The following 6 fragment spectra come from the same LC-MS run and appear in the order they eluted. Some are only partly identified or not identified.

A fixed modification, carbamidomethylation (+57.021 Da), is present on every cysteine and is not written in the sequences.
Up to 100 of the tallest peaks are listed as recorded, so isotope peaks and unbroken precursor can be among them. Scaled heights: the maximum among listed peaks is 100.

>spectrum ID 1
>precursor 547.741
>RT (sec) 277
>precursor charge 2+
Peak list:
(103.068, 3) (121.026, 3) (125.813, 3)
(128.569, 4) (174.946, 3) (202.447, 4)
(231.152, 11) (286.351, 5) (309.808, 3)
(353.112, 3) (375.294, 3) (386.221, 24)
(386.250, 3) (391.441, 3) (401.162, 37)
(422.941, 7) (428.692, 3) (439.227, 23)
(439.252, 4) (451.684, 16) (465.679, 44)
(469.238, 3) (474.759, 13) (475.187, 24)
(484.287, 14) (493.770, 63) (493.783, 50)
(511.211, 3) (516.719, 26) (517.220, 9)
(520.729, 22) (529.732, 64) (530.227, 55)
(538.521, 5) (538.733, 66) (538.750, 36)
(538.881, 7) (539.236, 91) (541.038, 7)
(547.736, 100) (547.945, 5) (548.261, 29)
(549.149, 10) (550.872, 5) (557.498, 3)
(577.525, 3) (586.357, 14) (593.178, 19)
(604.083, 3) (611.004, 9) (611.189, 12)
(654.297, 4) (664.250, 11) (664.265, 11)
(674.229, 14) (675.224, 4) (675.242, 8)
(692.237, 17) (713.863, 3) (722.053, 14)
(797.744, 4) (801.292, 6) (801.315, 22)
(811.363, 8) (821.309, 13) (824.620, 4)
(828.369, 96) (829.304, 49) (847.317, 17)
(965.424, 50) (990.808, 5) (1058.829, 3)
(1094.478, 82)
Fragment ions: 484.287 y4, 828.369 y6, 965.424 y7, 611.189 b4, 847.317 b6, 593.178 b4-H2O, 829.304 b6-H2O, 465.679 b7-H2O²⁺, 538.733 p-H2O²⁺, 547.736 p²⁺, 1094.478 p
Likeliest peptide: EHY[+79.9663]TVHTK
Match probability: 80%
Other possibilities: none found

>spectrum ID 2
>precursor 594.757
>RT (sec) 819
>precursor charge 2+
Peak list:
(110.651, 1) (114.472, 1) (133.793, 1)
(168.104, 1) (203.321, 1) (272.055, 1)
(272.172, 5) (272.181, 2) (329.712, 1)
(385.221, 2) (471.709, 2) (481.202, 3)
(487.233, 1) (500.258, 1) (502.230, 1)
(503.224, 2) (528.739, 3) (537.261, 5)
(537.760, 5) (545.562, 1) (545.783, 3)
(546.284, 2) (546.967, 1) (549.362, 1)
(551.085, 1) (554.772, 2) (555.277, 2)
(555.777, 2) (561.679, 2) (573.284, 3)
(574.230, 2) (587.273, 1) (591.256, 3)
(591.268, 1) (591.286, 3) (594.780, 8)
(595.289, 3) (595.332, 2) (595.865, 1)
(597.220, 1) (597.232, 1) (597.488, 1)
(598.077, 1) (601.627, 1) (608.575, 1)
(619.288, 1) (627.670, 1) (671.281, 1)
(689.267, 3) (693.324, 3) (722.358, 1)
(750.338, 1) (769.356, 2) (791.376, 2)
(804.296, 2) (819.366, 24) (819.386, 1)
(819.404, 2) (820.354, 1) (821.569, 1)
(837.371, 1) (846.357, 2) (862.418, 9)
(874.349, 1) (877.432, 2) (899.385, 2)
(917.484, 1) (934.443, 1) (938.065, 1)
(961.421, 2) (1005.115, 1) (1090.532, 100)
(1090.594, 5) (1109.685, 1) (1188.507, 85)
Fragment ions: 272.172 y2, 689.267 y5, 804.296 y6, 385.221 b3, 750.338 b6, 591.286 y5-H3PO4, 862.418 y7-H3PO4, 819.366 b7-H3PO4, 1188.507 p
Likeliest peptide: IDRDSYS[+79.9663]PR
Match probability: 98%
Other possibilities: none found

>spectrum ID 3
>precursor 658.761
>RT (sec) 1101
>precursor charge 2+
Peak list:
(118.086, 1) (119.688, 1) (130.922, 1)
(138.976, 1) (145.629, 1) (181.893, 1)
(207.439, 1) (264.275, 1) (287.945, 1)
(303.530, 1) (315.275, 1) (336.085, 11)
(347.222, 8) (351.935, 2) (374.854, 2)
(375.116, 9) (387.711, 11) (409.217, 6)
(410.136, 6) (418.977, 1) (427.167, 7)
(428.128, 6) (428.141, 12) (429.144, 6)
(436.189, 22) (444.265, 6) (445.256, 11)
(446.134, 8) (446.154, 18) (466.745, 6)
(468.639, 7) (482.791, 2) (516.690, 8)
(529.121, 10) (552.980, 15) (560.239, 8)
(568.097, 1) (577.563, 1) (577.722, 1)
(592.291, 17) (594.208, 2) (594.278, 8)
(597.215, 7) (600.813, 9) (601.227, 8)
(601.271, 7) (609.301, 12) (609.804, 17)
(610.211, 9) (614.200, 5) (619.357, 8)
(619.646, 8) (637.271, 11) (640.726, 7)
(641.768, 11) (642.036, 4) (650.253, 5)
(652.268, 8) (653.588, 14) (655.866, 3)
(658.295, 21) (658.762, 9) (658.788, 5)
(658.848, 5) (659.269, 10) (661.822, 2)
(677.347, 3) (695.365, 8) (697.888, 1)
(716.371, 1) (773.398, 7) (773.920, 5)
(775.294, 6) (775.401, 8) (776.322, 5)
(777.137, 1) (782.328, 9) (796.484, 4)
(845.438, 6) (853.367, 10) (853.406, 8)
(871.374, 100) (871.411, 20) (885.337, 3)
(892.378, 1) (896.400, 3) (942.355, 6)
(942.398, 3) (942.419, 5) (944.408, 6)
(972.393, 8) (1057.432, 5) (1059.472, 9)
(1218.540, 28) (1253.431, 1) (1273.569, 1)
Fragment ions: 444.265 y4, 871.374 y7, 436.189 y7²⁺, 942.398 y8, 1057.432 y9, 375.116 b4, 446.154 b5, 853.367 y7-H2O, 577.722 y10-H2O²⁺, 428.141 b5-H2O, 650.253 p-NH3²⁺, 658.762 p²⁺, 429.144 b5-H2O+i, 659.269 p²⁺+i
Likeliest peptide: GSDDAPY[+79.9663]SPTAR
Match probability: 55%
Other possibilities: GSDDAPYS[+79.9663]PTAR (prob. 30%)

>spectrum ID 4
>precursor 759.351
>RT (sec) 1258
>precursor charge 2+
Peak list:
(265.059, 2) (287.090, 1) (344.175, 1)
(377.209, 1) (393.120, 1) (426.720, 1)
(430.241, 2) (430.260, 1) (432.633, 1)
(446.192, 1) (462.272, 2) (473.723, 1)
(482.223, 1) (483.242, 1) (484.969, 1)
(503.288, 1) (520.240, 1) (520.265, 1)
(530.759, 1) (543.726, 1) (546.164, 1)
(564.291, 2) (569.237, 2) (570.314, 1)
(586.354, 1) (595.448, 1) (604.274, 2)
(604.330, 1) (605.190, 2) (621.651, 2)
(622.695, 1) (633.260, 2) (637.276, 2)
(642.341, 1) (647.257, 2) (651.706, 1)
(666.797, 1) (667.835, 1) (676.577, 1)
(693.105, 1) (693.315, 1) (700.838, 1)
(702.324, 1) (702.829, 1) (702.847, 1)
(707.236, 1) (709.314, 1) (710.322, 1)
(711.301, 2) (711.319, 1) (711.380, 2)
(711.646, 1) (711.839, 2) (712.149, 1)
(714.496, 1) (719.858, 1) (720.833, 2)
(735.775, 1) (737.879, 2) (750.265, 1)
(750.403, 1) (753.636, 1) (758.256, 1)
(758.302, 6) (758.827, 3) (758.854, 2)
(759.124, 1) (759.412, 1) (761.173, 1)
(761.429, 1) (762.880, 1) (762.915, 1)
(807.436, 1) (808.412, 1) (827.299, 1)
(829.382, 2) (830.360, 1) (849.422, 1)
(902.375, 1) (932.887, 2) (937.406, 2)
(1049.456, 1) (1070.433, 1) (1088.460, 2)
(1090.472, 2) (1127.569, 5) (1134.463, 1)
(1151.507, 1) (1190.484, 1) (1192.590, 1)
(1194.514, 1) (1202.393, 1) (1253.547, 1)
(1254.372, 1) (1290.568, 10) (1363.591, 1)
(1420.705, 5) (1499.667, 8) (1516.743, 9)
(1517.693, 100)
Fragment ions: 430.241 y4, 829.382 y6, 1049.456 y8, 1290.568 y11, 702.324 y12²⁺, 1088.460 b9, 637.276 y11-NH3²⁺, 693.315 y12-H2O²⁺, 1517.693 p, 702.829 y12²⁺+i
Likeliest peptide: NLPSGYGY[+79.9663]RPASR
Match probability: 50%
Other possibilities: NLPSGY[+79.9663]GYRPASR (prob. 35%)

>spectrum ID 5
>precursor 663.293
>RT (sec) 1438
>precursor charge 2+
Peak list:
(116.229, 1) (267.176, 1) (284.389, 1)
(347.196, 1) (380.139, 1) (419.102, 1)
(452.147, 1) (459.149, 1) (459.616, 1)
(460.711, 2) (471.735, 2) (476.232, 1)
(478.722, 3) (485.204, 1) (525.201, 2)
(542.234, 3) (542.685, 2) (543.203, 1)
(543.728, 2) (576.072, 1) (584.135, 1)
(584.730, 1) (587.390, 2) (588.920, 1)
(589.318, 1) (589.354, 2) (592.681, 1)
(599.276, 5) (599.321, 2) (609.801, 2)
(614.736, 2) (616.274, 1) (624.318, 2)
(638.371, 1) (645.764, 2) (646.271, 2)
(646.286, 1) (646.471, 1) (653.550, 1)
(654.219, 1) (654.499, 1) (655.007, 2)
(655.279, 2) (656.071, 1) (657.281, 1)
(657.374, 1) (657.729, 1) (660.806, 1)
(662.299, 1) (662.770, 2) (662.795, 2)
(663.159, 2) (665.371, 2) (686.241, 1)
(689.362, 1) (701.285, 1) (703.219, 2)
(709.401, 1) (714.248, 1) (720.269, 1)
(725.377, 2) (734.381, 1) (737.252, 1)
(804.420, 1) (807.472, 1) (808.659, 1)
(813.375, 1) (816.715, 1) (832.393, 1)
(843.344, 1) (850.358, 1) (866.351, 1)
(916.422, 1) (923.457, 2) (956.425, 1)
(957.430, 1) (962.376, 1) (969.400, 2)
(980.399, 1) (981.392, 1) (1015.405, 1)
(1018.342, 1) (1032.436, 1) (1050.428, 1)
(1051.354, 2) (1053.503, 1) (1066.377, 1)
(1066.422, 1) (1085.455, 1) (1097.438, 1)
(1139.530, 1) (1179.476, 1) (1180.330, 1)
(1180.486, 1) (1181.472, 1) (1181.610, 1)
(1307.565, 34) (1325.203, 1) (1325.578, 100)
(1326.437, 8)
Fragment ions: 347.196 y3, 476.232 y4, 589.318 y5, 969.400 y7, 485.204 y7²⁺, 542.234 y8²⁺, 737.252 b5, 850.358 b6, 1050.428 b8, 1179.476 b9, 1066.422 y8-NH3, 962.376 b7-NH3, 1032.436 b8-H2O, 1325.578 p, 1180.486 b9+i
Likeliest peptide: ELNHY[+79.9663]LEAEK
Match probability: 90%
Other possibilities: none found

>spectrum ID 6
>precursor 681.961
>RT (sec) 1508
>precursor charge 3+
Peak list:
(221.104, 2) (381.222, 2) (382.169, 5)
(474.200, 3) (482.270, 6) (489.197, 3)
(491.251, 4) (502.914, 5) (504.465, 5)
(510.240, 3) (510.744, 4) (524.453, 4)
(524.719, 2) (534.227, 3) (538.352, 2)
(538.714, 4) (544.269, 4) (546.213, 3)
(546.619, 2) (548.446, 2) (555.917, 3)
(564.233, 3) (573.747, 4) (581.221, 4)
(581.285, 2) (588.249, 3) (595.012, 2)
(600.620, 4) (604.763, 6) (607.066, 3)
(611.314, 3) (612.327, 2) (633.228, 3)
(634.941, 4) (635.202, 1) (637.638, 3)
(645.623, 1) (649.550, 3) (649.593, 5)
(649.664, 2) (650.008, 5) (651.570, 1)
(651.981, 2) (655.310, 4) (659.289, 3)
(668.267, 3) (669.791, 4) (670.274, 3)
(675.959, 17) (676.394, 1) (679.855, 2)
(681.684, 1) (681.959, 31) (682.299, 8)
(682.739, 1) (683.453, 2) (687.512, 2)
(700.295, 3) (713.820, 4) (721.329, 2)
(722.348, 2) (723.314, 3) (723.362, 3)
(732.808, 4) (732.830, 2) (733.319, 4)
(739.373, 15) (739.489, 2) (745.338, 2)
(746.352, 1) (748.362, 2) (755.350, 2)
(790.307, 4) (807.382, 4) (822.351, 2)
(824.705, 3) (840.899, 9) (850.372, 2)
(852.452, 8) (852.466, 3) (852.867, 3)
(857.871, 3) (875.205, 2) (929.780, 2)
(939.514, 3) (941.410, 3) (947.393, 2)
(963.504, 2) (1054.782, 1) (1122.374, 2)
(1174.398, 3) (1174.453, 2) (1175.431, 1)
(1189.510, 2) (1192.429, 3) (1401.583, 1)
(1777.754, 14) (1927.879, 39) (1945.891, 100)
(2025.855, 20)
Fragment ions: 381.222 y3, 482.270 y4, 611.314 y5, 739.373 y6, 852.452 y7, 491.251 y8²⁺, 1777.754 y15, 581.221 b5, 668.267 b6, 1192.429 b10, 722.348 y6-NH3, 963.504 y8-H2O, 723.314 y12-H2O²⁺, 382.169 b7-H2O²⁺, 850.372 b8-H3PO4, 1174.398 b10-H2O, 732.808 b13-H3PO4²⁺, 675.959 p-H2O³⁺, 681.959 p³⁺, 682.299 p³⁺+i
Likeliest peptide: EHGQESLS[+79.9663]DELQETHPK
Match probability: 75%
Other possibilities: EHGQES[+79.9663]LSDELQETHPK (prob. 20%)

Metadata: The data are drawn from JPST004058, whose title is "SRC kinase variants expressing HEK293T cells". Species of origin: Homo sapiens. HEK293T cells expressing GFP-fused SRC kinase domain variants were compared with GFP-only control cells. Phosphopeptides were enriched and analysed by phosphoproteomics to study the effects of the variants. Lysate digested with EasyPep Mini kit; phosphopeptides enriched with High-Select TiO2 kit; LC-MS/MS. Conditions of this sample: strain: HEK293T; material: cell lysate; extract: TiO2 phosphopeptide enrichment. The sample was digested using trypsin.